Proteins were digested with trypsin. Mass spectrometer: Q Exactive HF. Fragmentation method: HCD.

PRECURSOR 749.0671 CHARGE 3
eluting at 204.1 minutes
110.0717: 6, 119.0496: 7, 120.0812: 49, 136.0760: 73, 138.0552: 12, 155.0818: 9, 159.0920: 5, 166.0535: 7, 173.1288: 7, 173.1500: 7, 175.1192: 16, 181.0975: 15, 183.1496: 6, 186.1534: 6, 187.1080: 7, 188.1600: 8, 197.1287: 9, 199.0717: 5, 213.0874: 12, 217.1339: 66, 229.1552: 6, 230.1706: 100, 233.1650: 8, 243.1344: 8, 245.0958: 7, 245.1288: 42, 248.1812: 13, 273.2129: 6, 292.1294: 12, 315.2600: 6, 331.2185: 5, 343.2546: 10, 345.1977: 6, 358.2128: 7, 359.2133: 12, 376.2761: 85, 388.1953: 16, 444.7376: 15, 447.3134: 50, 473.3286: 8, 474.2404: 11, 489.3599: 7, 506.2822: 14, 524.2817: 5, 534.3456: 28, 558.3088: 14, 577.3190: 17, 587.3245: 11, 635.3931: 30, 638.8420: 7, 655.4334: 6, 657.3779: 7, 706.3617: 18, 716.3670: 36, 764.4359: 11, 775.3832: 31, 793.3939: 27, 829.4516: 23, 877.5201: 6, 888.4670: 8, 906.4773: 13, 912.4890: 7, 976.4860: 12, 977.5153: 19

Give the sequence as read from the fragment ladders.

A precursor at m/z 749.0671 with charge 3+ means a neutral mass of 2244.179 Da.

From the C-terminus, the y series, with water plus one proton (19.018) as its origin:
y1 376.2761: +357.2583 = K(+229.16)
y2 447.3134: +71.0373 = A
y3 534.3456: +87.0322 = S
y4 635.3931: +101.0475 = T
y5 764.4359: +129.0428 = E
y6 877.5201: +113.0842 = L/I
Gap between the last y ion and the whole peptide (MH+): 1367.67 = a gap (residues unknown)

b fragments, read from the N-terminus, starting with one proton (1.007):
b1 359.2133: +358.2060 = E with the terminal +229.16
b2 506.2822: +147.0689 = F
b3 577.3190: +71.0368 = A
b4 706.3617: +129.0427 = E
b5 793.3939: +87.0322 = S
b6 906.4773: +113.0834 = L/I
b7 977.5153: +71.0380 = A

Joining the ladders at b 977.5153 and y 877.5201: 391.16 = a gap (residues unknown)

From these steps alone: [TMT6plex]-EFAESLA[391.16 Da]LETSAK[TMT6plex]. L stands for leucine or isoleucine, which have the same mass.

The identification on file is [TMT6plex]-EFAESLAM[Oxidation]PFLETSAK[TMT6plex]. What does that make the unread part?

The gap of 391.16 is M[Oxidation]PF, calculated 391.157.
The peptide's calculated mass is 2244.175 Da.

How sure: 0.99
Assignments: 120.0812 -> imm. F, 230.1706 -> intact tag, 331.2185 -> a(1), 358.2128 -> internal PFL, 359.2133 -> b(1), 376.2761 -> y(1), 447.3134 -> y(2), 506.2822 -> b(2), 534.3456 -> y(3), 577.3190 -> b(3), 635.3931 -> y(4), 706.3617 -> b(4), 764.4359 -> y(5), 775.3832 -> b(5)-H2O, 793.3939 -> b(5), 877.5201 -> y(6), 888.4670 -> b(6)-H2O, 906.4773 -> b(6), 977.5153 -> b(7)